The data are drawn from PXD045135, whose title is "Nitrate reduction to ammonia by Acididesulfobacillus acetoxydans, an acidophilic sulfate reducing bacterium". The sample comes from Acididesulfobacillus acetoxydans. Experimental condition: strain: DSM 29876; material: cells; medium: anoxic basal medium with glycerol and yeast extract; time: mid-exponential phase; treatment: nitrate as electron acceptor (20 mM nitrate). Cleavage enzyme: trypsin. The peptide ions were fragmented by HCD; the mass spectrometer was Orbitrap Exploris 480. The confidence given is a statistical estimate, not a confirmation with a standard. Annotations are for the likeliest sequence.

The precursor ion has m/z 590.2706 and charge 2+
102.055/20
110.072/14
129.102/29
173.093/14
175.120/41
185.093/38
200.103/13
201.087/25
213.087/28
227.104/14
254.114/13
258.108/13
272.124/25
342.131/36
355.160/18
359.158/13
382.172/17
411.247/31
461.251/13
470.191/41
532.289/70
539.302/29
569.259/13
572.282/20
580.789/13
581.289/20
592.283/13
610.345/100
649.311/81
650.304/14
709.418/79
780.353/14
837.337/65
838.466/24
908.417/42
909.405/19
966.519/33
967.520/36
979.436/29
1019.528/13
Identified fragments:
175.120 → y1 +R
461.251 → y4 +SQA
592.283 → y5 +M
649.311 → y6 +G
780.353 → y7 +M
908.417 → y9 +AG
979.436 → y10 +A
201.087 → b2 +EA
272.124 → b3 +A
254.114 → b3-H2O
382.172 → b5-H2O
102.055 → a1
173.093 → a2
200.103 → AAG internal
Likeliest peptide: EAAAGMGMSQAR - 99%
PTMs: none
Molecular formula: C45H78N16O17S2
From protein: Binding-protein-dependent transport system inner membrane component (DEACI_1147, A0A8S0WMF6)
Taxon: Acididesulfobacillus acetoxydans